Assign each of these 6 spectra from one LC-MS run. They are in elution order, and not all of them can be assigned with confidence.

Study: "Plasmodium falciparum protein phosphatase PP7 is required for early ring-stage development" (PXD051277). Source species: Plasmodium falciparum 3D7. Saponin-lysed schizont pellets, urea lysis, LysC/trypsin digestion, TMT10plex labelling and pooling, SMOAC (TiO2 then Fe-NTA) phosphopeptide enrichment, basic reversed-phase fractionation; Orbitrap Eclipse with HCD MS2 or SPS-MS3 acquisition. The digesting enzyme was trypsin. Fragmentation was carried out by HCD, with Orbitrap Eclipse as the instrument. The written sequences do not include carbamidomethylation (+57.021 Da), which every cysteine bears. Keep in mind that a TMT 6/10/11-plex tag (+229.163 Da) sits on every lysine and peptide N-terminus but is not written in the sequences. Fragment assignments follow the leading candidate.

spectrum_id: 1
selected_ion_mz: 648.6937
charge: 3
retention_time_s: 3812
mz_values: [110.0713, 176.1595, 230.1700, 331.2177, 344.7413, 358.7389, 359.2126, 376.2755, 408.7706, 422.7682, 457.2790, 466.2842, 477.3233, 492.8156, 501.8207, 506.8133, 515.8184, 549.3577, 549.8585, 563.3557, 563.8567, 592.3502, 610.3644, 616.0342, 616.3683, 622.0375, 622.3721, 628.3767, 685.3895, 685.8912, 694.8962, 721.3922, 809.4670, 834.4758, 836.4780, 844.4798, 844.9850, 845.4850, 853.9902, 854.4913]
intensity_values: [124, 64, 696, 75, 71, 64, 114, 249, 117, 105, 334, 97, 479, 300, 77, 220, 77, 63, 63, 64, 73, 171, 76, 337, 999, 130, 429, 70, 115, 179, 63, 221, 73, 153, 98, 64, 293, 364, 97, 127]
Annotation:
y(1)	376.2755
y(2)	477.3233
y(3)	592.3502
y(4)	721.3922
y(5)	834.4758
b(1)	359.2126
b(2)(2+)	358.7389
b(3)(2+)	422.7682
b(4)-H3PO4(2+)	457.2790
b(5)-H3PO4(2+)	506.8133
b(6)-H3PO4(2+)	563.3557
b(8)-H3PO4(2+)	685.3895
a(1)	331.2177
precursor-H3PO4(3+)	616.0342
whole tag	230.1700
b(6)-H3PO4(2+) M+1	563.8567
b(8)-H3PO4(2+) M+1	685.8912
Peptide: EKQS(+79.97)VIEDTK - 99%
Protein: Zinc finger protein, putative (PF3D7_1440400, Q8IL66); Location: 975-984

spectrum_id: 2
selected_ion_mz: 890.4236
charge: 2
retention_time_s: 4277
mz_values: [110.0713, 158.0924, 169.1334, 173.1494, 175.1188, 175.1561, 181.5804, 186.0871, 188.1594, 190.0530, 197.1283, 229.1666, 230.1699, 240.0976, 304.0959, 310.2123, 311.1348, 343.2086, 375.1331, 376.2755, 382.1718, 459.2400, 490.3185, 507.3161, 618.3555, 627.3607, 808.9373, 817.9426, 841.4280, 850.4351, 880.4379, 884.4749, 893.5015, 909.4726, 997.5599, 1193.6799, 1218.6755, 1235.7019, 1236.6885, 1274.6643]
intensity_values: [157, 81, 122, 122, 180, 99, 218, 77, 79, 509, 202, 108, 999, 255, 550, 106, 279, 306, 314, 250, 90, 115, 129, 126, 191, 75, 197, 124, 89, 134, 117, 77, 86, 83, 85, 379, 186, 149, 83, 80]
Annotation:
y(1)	376.2755
y(2)	490.3185
y(5)	880.4379
precursor-H3PO4(2+)	841.4280
whole tag	230.1699
Peptide: S(+79.97)NEFICTENK - 85%
Protein: DNA repair protein RAD2, putative (PF3D7_0206000, O96154); Location: 1094-1103

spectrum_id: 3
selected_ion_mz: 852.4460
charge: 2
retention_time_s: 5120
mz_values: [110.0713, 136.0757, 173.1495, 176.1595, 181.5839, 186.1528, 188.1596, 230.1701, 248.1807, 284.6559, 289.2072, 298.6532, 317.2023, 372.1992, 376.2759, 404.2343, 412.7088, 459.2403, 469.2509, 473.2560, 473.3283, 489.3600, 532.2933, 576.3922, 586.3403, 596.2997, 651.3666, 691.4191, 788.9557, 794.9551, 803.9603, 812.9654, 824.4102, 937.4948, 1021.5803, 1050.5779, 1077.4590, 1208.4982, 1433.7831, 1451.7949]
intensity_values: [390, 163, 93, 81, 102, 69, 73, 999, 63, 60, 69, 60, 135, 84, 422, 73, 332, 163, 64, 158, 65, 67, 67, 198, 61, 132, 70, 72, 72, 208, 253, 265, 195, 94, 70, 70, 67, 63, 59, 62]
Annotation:
y(1)	376.2759
y(2)	489.3600
y(3)	576.3922
y(4)	691.4191
b(1)	317.2023
b(2)	404.2343
b(3)-H3PO4	473.2560
b(4)-H3PO4	586.3403
a(1)	289.2072
whole tag	230.1701
Peptide: SSS(+79.97)ITLDDSIK - 90%; alternatively SSSIT(+79.97)LDDSIK - 10%
Positional isomers that this scan does not fully resolve.
Protein: Serine/threonine protein kinase, putative (PF3D7_1145200, Q8IHR5); Location: 1899-1909

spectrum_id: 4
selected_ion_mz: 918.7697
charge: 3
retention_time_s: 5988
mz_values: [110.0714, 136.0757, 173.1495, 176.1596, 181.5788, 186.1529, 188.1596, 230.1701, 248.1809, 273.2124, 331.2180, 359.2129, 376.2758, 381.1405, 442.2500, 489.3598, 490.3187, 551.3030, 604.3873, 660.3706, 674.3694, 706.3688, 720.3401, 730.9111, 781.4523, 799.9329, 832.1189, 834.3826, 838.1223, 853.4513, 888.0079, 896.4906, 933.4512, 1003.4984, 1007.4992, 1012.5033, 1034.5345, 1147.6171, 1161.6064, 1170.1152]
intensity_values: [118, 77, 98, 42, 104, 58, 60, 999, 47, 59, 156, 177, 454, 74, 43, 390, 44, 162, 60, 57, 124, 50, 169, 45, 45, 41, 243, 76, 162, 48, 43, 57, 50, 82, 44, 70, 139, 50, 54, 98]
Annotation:
y(1)	376.2758
y(2)	489.3598
y(3)	604.3873
y(5)	896.4906
b(1)	359.2129
b(8)(2+)	706.3688
b(2)-CH4SO	442.2500
b(4)-CH4SO	720.3401
b(5)-CH4SO	834.3826
b(6)-CH4SO	933.4512
a(1)	331.2180
Imm-Y	136.0757
whole tag	230.1701
Peptide: EM(+15.99)YDNVGKIS(+79.97)S(+79.97)YEDIK - 60%; alternatively EM(+15.99)Y(+79.97)DNVGKISS(+79.97)YEDIK - 10%; alternatively EM(+15.99)Y(+79.97)DNVGKIS(+79.97)SYEDIK - 10%
Positional isomers that this scan does not fully resolve.
Protein: AP2 domain transcription factor, putative (PF3D7_0613800, C6KSY0); Location: 1101-1116

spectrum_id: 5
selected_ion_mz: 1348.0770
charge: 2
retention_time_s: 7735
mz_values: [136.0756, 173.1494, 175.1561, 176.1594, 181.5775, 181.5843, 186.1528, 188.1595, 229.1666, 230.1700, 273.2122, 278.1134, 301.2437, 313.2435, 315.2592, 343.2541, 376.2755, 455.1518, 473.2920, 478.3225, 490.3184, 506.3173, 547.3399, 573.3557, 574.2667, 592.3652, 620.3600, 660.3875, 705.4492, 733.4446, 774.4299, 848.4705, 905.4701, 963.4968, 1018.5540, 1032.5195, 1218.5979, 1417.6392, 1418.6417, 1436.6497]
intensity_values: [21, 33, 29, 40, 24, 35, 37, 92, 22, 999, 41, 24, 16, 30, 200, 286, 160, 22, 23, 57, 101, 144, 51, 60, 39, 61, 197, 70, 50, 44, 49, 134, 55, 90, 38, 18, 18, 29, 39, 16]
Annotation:
y(1)	376.2755
y(2)	490.3184
b(1)	343.2541
b(2)	506.3173
b(3)	620.3600
b(4)	733.4446
b(5)	848.4705
b(6)	963.4968
y(2)-NH3	473.2920
y(3)-CH4SO	573.3557
b(7)-H3PO4	1032.5195
a(1)	315.2592
a(2)	478.3225
a(3)	592.3652
a(4)	705.4492
internal YN	278.1134
Imm-Y	136.0756
whole tag	230.1700
Peptide: LYNLDDS(+79.97)SSNDIMNS(+79.97)M(+15.99)NK - 25%; alternatively LYNLDDSS(+79.97)S(+79.97)NDIM(+15.99)NSMNK - 15%; alternatively LYNLDDSSS(+79.97)NDIMNS(+79.97)M(+15.99)NK - 15%; alternatively LYNLDDS(+79.97)SS(+79.97)NDIMNSM(+15.99)NK - 10%
Positional isomers that this scan does not fully resolve.

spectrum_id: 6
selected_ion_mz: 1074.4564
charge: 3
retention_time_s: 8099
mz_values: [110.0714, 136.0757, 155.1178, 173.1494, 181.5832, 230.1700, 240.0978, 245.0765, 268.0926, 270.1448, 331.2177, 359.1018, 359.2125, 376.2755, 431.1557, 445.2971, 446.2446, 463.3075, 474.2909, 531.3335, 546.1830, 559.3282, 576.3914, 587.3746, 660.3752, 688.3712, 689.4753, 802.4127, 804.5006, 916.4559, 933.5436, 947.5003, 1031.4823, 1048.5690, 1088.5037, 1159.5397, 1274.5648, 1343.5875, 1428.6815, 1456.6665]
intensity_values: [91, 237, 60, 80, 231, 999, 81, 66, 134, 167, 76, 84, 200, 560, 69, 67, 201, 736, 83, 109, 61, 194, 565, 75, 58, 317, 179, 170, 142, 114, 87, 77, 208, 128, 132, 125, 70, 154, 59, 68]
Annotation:
y(1)	376.2755
y(2)	463.3075
y(3)	576.3914
y(4)	689.4753
y(5)	804.5006
y(6)	933.5436
y(7)	1048.5690
b(1)	359.2125
b(2)	446.2446
b(3)	559.3282
b(4)	688.3712
b(5)	802.4127
b(6)	916.4559
b(7)	1031.4823
b(8)	1088.5037
b(9)	1159.5397
b(10)	1274.5648
y(2)-H2O	445.2971
b(11)-H3PO4	1343.5875
b(12)-H3PO4	1456.6665
a(1)	331.2177
a(3)	531.3335
a(4)	660.3752
internal DE	245.0765
Imm-Y	136.0757
whole tag	230.1700
Peptide: ESLENNDGADS(+79.97)ICS(+79.97)EYDEDILSK - 50%; alternatively ESLENNDGADS(+79.97)ICSEY(+79.97)DEDILSK - 25%; alternatively ESLENNDGADSICS(+79.97)EY(+79.97)DEDILSK - 20%
Positional isomers that this scan does not fully resolve.
Protein: Importin-7, putative (PF3D7_0706000, C0H4L1); Location: 940-962